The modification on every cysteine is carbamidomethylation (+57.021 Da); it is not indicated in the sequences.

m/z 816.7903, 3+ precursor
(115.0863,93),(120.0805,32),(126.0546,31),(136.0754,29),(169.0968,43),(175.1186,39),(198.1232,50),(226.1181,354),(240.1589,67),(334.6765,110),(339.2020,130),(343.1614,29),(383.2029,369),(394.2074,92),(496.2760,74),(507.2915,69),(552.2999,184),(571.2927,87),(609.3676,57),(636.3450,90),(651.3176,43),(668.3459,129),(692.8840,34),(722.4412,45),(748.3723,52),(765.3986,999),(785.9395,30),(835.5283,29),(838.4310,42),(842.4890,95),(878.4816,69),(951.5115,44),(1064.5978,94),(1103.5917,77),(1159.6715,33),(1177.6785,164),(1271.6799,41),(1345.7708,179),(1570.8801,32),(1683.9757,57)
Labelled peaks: 169.0968 [int. PA]; 175.1186 [y1]; 198.1232 [int. PQ-CO]; 226.1181 [int. PQ]; 334.6765 [y6++]; 339.2020 [int. PQI]; 343.1614 [int. GPST]; 383.2029 [y7++]; 394.2074 [int. PAPQ]; 507.2915 [int. PAPQI]; 552.2999 [y10++]; 571.2927 [y5]; 636.3450 [y12++]; 651.3176 [y6-NH3]; 668.3459 [y6]; 692.8840 [y13++]; 748.3723 [y7-NH3]; 765.3986 [y7]; 842.4890 [b17++]; 878.4816 [y8]; 1103.5917 [y10]; 1271.6799 [y12]; 1683.9757 [b17]
Putative IDs: {"RGPSTPGGKLILPAPQIPPPNNAR": "90%"}
Chemical formula: C109H182N34O30; Organism: Homo sapiens

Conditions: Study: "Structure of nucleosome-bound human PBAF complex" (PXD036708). Derived from Homo sapiens. Digestion was done with trypsin. Spectra from Q Exactive, fragmentation method HCD.